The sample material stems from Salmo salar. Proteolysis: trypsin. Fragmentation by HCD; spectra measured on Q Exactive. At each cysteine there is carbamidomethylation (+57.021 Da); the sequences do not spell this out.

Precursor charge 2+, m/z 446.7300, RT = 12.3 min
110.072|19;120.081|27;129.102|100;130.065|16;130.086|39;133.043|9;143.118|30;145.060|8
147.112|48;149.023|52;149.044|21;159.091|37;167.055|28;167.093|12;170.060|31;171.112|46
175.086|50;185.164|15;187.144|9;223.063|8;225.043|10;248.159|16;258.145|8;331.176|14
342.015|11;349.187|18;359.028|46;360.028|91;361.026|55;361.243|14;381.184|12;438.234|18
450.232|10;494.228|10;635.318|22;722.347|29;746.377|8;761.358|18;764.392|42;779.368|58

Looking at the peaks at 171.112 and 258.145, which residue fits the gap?
The separation is 87.033, consistent with serine (S) at residue mass 87.032.

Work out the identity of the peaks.
y1-18 at 129.102, y1-17 at 130.086, C(cam) immonium at 133.043, a2 at 143.118, y1 at 147.112, b2 at 171.112, y2 at 248.159, b3 at 258.145, y3 at 361.243, y8-18^2 at 381.184, y6 at 635.318, y7 at 722.347, y8-18 at 761.358, y8 at 779.368

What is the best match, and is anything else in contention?
LGSGGCLTK [high, 99%]